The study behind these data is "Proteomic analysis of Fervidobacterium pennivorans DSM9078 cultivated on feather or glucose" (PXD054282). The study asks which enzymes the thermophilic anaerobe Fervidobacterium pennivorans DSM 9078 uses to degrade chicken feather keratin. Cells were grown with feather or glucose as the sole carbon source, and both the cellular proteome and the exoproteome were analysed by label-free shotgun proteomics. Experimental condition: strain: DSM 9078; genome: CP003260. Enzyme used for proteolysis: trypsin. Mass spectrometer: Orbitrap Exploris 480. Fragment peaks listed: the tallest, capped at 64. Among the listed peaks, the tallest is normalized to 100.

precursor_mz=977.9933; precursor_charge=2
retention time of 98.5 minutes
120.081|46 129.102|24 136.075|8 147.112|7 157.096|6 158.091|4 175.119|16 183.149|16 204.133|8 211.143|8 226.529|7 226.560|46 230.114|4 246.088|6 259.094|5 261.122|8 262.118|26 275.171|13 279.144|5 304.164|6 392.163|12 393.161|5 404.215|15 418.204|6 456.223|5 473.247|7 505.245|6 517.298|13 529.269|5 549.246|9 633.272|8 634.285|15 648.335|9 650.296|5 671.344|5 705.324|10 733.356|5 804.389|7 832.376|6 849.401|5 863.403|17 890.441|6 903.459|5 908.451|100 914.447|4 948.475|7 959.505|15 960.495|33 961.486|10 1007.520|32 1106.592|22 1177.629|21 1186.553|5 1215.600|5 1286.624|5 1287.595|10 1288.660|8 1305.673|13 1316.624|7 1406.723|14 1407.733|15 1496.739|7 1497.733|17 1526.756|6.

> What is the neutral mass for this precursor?
1953.972 Da. Working: subtract the proton mass 1.00728 from the m/z, then multiply by 2.

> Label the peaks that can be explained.
  147.112 y1+ +K
  204.133 y2+ +G
  275.171 y3+ +A
  404.215 y4+ +E
  517.298 y5+ +L
  648.335 y6+ +M
  908.451 y8+ +PY
  1007.520 y9+ +V
  1106.592 y10+ +V
  1177.629 y11+ +A
  1305.673 y12+ +Q
  1406.723 y13+ +T
  157.096 b2+ +GV
  304.164 b3+ +F
  418.204 b4+ +N
  549.246 b5+ +M
  650.296 b6+ +T
  849.401 b8+ +QA
  890.441 y8-H2O+
  1288.660 y12-NH3+
  633.272 b6-NH3+
  129.102 a2+
  230.114 internal TQ
  246.088 internal NM
  261.122 internal PY
  262.118 internal FN
  392.163 internal PYM
  505.245 internal PYML
  634.285 internal PYMLE
  705.324 internal PYMLEA
  120.081 immonium F
  136.075 immonium Y
  1407.733 y13+ iso1

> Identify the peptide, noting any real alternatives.
GVFNMTQAVVPYMLEAGK [near certain, 99%]

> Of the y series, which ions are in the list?
y1, y2, y3, y4, y5, y6, y8, y9, y10, y11, y12 and y13.